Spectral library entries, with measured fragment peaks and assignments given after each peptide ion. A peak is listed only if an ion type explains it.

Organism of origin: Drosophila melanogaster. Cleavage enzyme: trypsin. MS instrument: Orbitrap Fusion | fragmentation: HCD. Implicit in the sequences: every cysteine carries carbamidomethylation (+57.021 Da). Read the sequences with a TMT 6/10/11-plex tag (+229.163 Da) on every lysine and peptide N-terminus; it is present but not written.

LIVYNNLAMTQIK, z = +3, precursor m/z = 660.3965
136.076 : 49 imm Y
230.113 : 14 internal TQ
230.169 : 82 tag ion
278.113 : 15 internal YN
315.258 : 14 a1
343.255 : 25 b1
376.275 : 74 y1
392.154 : 8 internal YNN
428.346 : 6 a2
456.338 : 56 b2
489.359 : 58 y2
555.407 : 100 b3
600.393 : 20 y3-NH3
617.418 : 19 y3
690.475 : 8 a4
718.468 : 76 b4
832.511 : 58 b5
849.509 : 21 y5
902.536 : 8 y6-H2O
918.559 : 15 a6
920.542 : 27 y6
929.528 : 11 b6-NH3
946.556 : 83 b6
1130.674 : 9 b8
Reliability: 99%